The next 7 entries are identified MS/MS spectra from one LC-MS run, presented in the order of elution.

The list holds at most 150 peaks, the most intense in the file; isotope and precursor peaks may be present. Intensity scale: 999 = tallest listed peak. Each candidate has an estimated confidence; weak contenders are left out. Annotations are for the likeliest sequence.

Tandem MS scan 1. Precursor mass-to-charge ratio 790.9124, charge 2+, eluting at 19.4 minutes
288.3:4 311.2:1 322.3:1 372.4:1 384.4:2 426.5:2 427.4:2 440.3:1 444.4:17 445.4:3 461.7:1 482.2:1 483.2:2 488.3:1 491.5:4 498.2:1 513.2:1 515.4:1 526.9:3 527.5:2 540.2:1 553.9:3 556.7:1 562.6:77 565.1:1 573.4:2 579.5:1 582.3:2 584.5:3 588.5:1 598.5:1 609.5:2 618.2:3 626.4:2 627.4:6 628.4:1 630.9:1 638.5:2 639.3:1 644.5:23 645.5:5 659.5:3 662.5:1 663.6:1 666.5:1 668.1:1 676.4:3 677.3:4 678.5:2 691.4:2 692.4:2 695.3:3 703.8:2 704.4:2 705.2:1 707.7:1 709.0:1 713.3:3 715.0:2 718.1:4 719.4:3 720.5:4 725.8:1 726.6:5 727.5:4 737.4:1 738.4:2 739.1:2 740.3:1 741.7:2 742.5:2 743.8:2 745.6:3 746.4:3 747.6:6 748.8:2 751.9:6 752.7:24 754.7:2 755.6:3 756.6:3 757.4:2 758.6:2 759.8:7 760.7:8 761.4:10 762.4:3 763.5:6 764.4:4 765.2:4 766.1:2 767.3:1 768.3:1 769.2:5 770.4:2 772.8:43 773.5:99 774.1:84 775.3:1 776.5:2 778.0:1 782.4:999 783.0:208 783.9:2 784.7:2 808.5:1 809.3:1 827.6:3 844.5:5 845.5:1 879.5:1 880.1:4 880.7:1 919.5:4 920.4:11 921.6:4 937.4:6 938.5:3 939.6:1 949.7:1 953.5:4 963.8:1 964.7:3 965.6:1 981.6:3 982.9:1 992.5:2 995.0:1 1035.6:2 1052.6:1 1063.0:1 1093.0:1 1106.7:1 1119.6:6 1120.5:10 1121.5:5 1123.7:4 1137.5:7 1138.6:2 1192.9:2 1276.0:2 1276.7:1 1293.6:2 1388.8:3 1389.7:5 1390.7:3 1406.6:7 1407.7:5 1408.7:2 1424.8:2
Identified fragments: y5+ = 644.5 | y6+ = 773.5 | y10++ = 562.6 | precursor-H2O++ = 782.4 | y5+ M+1 = 645.5
ID: QTVEAAHAEAERIR
Estimated confidence: 0.90
Also possible: n/a
Mods: none
Chemical formula: C65H109N23O23
Order not shown by the fragments: Q1-E4, A5-A8, A10-R14

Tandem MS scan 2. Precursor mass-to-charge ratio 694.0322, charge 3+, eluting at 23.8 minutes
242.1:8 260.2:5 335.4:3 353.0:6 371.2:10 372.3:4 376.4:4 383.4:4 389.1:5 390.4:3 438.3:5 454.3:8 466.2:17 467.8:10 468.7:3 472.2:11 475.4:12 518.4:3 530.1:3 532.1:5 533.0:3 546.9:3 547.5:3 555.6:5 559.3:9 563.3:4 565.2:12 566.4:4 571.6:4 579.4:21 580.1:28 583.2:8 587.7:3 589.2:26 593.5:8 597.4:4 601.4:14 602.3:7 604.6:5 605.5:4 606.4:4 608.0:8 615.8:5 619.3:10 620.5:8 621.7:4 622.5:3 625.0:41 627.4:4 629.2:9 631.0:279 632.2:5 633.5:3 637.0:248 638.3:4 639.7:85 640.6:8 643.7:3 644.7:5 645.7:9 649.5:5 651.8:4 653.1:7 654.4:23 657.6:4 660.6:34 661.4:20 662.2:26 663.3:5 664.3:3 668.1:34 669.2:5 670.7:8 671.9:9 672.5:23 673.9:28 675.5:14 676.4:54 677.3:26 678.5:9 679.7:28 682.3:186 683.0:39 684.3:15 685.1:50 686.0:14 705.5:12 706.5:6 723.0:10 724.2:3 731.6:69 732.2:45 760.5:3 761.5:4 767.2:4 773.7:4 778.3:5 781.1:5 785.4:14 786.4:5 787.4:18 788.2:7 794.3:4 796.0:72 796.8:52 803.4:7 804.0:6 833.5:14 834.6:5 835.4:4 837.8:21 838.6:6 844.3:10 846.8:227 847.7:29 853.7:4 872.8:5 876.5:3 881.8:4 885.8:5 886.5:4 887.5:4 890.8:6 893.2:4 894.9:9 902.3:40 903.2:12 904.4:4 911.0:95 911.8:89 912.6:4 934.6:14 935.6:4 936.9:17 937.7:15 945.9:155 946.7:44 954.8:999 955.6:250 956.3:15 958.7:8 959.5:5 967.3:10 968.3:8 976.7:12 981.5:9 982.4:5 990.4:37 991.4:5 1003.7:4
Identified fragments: y11++ = 639.7 | y13++ = 731.6 | y14++ = 796.0 | y15++ = 846.8 | y16++ = 911.0 | y17++ = 954.8 | y17+++ = 637.0 | y17-H2O++ or y17-NH3++ = 945.9
ID: TASETEAITNKTQTEVTKK
Estimated confidence: 0.99
Also possible: n/a
Mods: none
Chemical formula: C86H150N24O35
Order not shown by the fragments: T1-A2, A7-I8, T9-K19

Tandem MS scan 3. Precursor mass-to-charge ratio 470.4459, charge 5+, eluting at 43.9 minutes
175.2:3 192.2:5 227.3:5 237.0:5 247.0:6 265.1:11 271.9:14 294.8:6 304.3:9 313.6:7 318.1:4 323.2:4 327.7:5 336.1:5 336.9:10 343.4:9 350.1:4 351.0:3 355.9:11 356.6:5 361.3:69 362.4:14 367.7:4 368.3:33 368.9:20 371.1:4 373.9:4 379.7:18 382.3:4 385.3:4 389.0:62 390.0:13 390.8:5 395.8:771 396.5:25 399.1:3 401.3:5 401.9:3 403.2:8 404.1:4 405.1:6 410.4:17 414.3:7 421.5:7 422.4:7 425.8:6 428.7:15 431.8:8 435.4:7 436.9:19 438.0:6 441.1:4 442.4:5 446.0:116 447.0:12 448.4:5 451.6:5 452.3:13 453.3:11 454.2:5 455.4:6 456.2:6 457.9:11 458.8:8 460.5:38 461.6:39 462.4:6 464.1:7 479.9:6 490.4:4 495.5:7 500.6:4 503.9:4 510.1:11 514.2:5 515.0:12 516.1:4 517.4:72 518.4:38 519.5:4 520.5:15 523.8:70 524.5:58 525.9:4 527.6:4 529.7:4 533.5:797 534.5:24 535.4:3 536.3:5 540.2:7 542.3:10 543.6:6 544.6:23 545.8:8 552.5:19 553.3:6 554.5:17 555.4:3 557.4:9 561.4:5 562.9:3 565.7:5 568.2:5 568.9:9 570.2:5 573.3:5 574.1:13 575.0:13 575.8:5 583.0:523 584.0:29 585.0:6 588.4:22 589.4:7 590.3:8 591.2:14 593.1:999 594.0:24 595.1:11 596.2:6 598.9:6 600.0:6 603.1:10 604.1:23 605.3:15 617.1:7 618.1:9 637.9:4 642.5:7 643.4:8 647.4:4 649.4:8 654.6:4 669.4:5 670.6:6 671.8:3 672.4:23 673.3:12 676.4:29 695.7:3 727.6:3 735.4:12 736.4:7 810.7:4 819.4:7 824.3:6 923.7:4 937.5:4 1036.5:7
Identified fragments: y10++ = 593.1 | y10+++ = 395.8 | b9++ = 533.5 | b10++ = 583.0
ID: LKPHLMSEEVPEDWDAKPVK
Estimated confidence: 0.90
Also possible: n/a
Mods: none
Chemical formula: C106H166N26O32S
Order not shown by the fragments: L1-E9, P11-K20

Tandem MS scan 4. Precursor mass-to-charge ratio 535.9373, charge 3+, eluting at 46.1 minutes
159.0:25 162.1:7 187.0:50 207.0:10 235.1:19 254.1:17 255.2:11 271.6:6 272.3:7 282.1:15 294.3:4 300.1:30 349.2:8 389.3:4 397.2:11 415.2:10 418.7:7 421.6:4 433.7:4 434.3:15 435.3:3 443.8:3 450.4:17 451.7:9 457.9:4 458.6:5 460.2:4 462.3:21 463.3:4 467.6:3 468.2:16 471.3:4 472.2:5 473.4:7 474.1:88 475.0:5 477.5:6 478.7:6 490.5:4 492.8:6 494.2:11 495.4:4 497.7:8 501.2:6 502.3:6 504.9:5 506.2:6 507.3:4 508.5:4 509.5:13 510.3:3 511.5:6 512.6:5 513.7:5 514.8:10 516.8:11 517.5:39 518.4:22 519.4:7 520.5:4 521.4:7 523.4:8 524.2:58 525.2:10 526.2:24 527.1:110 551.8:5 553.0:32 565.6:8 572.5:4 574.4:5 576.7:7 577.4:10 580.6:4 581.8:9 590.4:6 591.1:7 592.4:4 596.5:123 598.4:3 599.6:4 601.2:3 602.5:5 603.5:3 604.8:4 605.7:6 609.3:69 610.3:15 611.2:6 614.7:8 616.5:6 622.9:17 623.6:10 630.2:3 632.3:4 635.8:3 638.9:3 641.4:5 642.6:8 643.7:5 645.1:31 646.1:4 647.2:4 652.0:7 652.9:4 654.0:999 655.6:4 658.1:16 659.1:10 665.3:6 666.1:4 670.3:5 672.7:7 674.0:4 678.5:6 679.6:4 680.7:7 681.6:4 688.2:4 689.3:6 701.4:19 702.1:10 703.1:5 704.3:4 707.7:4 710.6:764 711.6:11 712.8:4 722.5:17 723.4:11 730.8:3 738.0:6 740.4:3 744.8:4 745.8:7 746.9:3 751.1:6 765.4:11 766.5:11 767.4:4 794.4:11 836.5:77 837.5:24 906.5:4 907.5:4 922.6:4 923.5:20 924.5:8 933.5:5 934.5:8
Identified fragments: y10++ = 553.0 | y11++ = 596.5 | y12++ = 654.0 | y13++ = 710.6 | b2+ = 187.0 | b3+ = 300.1 | a2+ = 159.0 | y13+++ or a5+ = 474.1
ID: DAIDSSDSLKELANK
Estimated confidence: 0.90
Also possible: n/a
Mods: none
Chemical formula: C66H112N18O28
Order not shown by the fragments: D1-A2, S6-K15

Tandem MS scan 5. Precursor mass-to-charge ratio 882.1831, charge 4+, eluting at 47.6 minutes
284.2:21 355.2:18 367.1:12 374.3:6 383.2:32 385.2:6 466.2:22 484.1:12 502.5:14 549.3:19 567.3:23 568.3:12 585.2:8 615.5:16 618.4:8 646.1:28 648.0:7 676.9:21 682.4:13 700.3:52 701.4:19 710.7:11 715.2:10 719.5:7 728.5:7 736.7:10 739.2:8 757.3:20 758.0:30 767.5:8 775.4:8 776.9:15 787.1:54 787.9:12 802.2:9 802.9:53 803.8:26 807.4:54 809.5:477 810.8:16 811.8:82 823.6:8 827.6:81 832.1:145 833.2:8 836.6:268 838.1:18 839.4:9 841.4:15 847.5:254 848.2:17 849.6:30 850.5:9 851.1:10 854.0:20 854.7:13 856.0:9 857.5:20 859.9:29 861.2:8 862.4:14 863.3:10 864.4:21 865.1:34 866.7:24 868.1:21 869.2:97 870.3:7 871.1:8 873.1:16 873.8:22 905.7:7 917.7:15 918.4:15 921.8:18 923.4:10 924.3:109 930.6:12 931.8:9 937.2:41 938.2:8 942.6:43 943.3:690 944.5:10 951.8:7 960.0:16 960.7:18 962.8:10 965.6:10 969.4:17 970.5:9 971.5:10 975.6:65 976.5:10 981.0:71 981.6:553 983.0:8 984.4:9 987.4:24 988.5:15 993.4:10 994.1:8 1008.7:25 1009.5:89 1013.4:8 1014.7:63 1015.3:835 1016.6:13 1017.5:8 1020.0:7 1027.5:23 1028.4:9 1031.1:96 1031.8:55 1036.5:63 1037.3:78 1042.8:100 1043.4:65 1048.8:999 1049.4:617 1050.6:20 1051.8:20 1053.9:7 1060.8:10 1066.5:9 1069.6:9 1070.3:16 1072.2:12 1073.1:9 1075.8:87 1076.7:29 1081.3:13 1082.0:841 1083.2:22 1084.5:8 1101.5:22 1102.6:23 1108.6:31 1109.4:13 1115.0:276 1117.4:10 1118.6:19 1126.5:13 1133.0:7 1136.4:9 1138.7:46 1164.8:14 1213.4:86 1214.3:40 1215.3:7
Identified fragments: y17++ = 1014.7 | y22++ = 1213.4 | y22+++ = 809.5 | y23+++ = 847.5 | y26+++ = 943.3 | y29+++ = 1048.8 | y31+++ = 1115.0 | b3+ = 284.2 | b4+ = 383.2 | b7+ = 700.3 | b8+ = 757.3 | b10+ = 987.4 | b11+ = 1101.5 | y29-H2O+++ = 1042.8 | b5-H2O+ = 466.2 | b6-H2O+ = 567.3 | b7+ M+1 = 701.4 | b10+ M+1 = 988.5
ID: IAVVTTDGETNPGGADSYTKEEGKEM(ox)TLLQAQR
Estimated confidence: 0.99
Also possible: n/a
Mods: oxidation on M26
Chemical formula: C147H241N41O57S
Order not shown by the fragments: I1-A2, T5-D7, E9-T10, P12-D16, S17-R33

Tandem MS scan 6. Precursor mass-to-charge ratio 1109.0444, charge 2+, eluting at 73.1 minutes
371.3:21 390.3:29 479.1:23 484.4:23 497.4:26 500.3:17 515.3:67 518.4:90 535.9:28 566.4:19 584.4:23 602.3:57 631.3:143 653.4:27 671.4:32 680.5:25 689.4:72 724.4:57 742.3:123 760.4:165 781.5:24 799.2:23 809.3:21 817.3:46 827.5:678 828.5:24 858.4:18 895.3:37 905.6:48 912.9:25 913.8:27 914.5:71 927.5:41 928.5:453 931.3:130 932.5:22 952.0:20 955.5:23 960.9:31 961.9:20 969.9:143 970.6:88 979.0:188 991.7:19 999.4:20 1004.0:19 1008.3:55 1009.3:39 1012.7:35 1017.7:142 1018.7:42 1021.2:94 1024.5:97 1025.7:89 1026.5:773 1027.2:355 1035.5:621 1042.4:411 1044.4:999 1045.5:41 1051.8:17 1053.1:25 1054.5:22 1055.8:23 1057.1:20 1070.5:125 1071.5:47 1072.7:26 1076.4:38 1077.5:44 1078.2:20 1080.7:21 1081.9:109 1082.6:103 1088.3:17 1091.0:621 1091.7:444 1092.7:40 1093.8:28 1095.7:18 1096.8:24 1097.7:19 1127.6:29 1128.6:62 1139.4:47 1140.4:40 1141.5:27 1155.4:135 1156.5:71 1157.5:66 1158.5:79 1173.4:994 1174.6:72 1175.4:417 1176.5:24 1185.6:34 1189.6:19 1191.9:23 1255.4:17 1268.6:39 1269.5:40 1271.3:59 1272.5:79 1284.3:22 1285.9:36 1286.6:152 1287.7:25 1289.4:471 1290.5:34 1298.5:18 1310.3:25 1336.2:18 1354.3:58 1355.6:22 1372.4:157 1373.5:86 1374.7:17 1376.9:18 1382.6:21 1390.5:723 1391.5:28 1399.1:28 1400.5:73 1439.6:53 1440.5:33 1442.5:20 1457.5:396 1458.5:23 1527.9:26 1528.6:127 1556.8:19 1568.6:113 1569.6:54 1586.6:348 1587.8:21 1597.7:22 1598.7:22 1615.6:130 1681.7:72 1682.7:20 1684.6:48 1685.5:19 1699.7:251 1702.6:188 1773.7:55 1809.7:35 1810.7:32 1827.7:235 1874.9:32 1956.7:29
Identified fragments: y4+ = 518.4 | y5+ = 631.3 | y7+ = 827.5 | y8+ = 928.5 | y9+ = 1042.4 | y10+ = 1173.4 | y11+ = 1286.6 | y12+ = 1400.5 | y13+ = 1457.5 | y14+ = 1528.6 | y15+ = 1615.6 | y16+ = 1702.6 | y17+ = 1773.7 | y18+ = 1874.9 | b7+ = 602.3 | b8+ = 689.4 | b9+ = 760.4 | b10+ = 817.3 | b11+ = 931.3 | b12+ = 1044.4 | b13+ = 1175.4 | b14+ = 1289.4 | b15+ = 1390.5 | b17+ = 1586.6 | b18+ = 1699.7 | b19+ = 1827.7 | b20+ = 1956.7 | y7-H2O+ = 809.3 | y9-H2O+ = 1024.5 | y10-H2O+ = 1155.4 | y11-H2O+ = 1268.6 | y11-NH3+ = 1269.5 | y12-H2O+ = 1382.6 | y13-H2O+ = 1439.6 | y15-H2O+ = 1597.7 | y16-H2O+ = 1684.6 | b9-H2O+ = 742.3 | b10-H2O+ = 799.2 | b12-H2O+ = 1026.5 | b13-NH3+ = 1158.5 | b14-NH3+ = 1272.5 | b15-H2O+ = 1372.4 | b17-H2O+ = 1568.6 | b18-H2O+ = 1681.7 | y7+ M+1 = 828.5 | b12+ M+1 = 1045.5 | y10+ M+1 = 1174.6 | b13+ M+1 = 1176.5 | y11+ M+1 = 1287.7 | b14+ M+1 = 1290.5 | b15+ M+1 = 1391.5 | y13+ M+1 = 1458.5 | b17+ M+1 = 1587.8 | y16-H2O+ M+1 = 1685.5
ID: ASPSTASSAGNIMNTPVLQELE
Estimated confidence: 0.99
Also possible: n/a
Mods: none
Chemical formula: C92H153N25O36S
Order not shown by the fragments: A1-S4, P16-V17, L21-E22

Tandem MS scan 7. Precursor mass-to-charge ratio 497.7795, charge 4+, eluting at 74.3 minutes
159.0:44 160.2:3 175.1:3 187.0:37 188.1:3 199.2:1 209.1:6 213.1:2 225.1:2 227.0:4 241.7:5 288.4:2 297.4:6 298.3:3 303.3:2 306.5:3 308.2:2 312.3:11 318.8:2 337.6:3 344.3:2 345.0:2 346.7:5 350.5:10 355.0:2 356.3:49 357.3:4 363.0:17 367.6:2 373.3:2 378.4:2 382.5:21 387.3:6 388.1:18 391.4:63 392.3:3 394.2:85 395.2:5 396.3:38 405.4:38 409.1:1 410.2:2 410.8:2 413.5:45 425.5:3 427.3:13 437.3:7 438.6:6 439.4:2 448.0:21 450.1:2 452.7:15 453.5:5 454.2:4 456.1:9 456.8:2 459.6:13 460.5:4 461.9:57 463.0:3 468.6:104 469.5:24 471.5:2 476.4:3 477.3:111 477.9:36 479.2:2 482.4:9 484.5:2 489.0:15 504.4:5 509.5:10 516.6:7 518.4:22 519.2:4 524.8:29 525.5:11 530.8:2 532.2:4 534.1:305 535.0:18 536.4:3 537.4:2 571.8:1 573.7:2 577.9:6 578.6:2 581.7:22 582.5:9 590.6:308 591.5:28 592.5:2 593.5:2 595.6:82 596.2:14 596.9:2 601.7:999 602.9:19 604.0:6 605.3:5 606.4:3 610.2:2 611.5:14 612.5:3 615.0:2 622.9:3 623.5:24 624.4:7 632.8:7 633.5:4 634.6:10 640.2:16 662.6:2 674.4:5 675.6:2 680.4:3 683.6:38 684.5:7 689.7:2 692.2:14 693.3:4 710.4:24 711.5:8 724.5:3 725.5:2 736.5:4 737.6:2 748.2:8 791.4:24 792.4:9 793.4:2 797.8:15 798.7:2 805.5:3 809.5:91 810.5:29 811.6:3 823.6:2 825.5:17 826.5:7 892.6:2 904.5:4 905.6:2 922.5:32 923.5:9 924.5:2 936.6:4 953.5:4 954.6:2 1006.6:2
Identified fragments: y7++ = 413.5 | y8++ = 477.3 | y9++ = 534.1 | y10++ = 590.6 | y10+++ = 394.2 | y12++ = 683.6 | y16+++ = 601.7 | b2+ = 187.0 | b7+ = 710.4 | b8+ = 809.5 | b8++ = 405.4 | b9+ = 922.5 | b9++ = 461.9 | b10++ = 518.4 | y9-H2O++ = 524.8 | y16-H2O+++ = 595.6 | b8-H2O+ = 791.4 | a2+ = 159.0 | b7+ M+1 = 711.5 | b8-H2O+ M+1 = 792.4 | b8+ M+1 = 810.5 | b9+ M+1 = 923.5
ID: SVAHVESVILQTLEGHLR
Estimated confidence: 0.99
Also possible: n/a
Mods: none
Chemical formula: C87H146N26O27
Order not shown by the fragments: S1-V2, A3-E6, T12-R18

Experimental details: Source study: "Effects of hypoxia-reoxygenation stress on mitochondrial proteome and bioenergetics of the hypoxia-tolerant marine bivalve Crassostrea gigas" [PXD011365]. Taxon: Magallana gigas. The peptides come from proteins digested with trypsin. The technique used to fragment the peptides was CID. Expect fragment mass errors of up to 0.5 m/z.